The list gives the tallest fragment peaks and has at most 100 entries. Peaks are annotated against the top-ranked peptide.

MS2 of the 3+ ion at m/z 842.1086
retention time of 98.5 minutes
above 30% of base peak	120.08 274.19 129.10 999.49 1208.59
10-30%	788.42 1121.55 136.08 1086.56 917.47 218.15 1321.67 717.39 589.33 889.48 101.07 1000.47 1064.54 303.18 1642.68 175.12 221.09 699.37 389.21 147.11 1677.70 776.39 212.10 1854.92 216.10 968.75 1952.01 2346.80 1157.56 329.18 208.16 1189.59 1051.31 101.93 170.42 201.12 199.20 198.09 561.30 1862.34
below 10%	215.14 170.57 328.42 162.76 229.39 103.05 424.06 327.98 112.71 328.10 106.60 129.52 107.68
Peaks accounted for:
175.12 y1 +R
274.19 y2 +V
389.21 y3 +D
589.33 y5 +LS
717.39 y6 +Q
788.42 y7 +A
917.47 y8 +E
1064.54 y9 +F
1121.55 y10 +G
1208.59 y11 +S
1321.67 y12 +I
221.09 b2 +YG
561.30 b5 +VQL
776.39 b7 +SQ
889.48 b8 +I
699.37 y6-H2O
1086.56 b10-H2O
198.09 internal-SQ-H2O
201.12 internal-LS
216.10 internal-SQ
329.18 internal-QLS
101.07 immonium Q
120.08 immonium F
136.08 immonium Y
Interpretation: YGVQLSQIQSVISGFEAQLSDVR
Assignment confidence: confident
Mods: none; Theoretical neutral mass: 2523.2969 Da; Mass error: +2.8 ppm; Explained intensity: 57%; Bonds covered: 15 of 22; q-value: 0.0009; Protein match: Keratin, type I cytoskeletal 19 (Krt19, P19001); Position in protein: 334-356; Measured neutral mass: 2523.304 Da

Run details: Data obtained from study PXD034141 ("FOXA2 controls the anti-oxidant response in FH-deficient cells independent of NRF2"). The sample is from Mus musculus. The study examines how loss of fumarate hydratase (Fh1) and fumarate accumulation remodel chromatin and identifies FOXA2 as a regulator of anti-oxidant genes independent of NRF2. FOXA2 interactors were identified by RIME (rapid immunoprecipitation mass spectrometry of endogenous proteins) in Fh1 floxed control and Fh1-deficient mouse cells, with normal IgG pull-downs as controls, in triplicate. Recorded for this sample: strain: Fh1fl/fl cell line; material: cells; genotype: wild type (Fh1 floxed); treatment: normal IgG pull-down; time: 48 hours culture; extract: RIME immunoprecipitation, on-bead tryptic digest. Proteolytic enzyme: trypsin. Instrument: Q Exactive HF; fragmentation: HCD.